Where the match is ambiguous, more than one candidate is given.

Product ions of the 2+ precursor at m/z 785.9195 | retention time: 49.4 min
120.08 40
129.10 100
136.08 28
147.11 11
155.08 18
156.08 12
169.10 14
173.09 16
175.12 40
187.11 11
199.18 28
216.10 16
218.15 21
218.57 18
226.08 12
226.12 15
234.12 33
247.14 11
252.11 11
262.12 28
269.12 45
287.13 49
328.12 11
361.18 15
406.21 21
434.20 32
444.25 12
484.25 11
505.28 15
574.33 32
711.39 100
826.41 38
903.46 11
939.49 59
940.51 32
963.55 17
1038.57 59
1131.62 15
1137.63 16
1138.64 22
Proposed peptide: ATNFVVIDHGQTLR - 99%
Bond coverage: 9 of 13 | Precursor neutral mass: 1569.824 Da | Cleavage: one end was not made by the enzyme
Interpreted peaks: 120.08 [immonium F], 155.08 [b2-H2O], 173.09 [b2], 175.12 [y1], 216.10 [TN internal], 234.12 [NF-CO internal], 247.14 [FV internal], 262.12 [NF internal], 269.12 [b3-H2O], 287.13 [b3], 406.21 [a4], 434.20 [b4], 574.33 [y5], 711.39 [y6], 826.41 [y7], 939.49 [y8], 1038.57 [y9], 1137.63 [y10]

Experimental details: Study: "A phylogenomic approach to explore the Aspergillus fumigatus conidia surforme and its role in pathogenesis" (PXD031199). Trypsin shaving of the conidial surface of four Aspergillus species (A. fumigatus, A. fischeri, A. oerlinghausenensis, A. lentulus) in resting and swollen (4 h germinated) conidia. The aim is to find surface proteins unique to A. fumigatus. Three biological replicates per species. Recorded for this sample: material: conidial surface peptides (trypsin shaving); medium: potato dextrose agar. Protein cleavage by trypsin. Which instrument? Q Exactive HF.